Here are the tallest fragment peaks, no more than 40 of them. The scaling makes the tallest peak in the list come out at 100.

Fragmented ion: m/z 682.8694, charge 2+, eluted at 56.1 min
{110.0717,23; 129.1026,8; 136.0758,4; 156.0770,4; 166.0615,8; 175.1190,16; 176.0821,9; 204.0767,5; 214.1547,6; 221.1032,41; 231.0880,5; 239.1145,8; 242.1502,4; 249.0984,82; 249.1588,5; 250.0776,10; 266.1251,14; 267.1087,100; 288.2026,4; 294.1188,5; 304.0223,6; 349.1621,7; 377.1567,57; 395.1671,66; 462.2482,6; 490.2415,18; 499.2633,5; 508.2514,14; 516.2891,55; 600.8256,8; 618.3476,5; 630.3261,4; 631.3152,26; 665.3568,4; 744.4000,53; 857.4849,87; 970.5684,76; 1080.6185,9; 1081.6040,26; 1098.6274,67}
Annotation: 110.0717 [Imm-H], 175.1190 [y1], 214.1547 [internal-QI-CO], 239.1145 [a2], 242.1502 [internal-QI], 249.0984 [b2-H2O], 266.1251 [internal-HQ], 267.1087 [b2], 288.2026 [y2], 377.1567 [b3-H2O], 395.1671 [b3], 490.2415 [b4-H2O], 499.2633 [y4-NH3], 508.2514 [b4], 516.2891 [y4], 618.3476 [y10^2], 631.3152 [y5], 744.4000 [y6], 857.4849 [y7], 970.5684 [y8], 1080.6185 [y9-H2O], 1081.6040 [y9-NH3], 1098.6274 [y9]
Best candidate: EHQIILDNNLR (confident)
Matched intensity: 85% | Backbone bonds with an ion: 9 of 10 | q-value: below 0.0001 | Protein match: Uncharacterized protein (HCBAA847_2126, A0AAI8QHS9) | Protein's organism: Helicobacter cinaedi | Measured neutral mass: 1363.724 Da | Residues whose order the peaks leave open: none

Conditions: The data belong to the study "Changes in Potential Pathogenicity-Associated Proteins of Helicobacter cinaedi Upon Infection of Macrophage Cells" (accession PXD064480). Taxonomy: Helicobacter cinaedi CCUG 18818 = ATCC BAA-847. For digestion, trypsin was used. Mass spectrometer used: Q Exactive HF.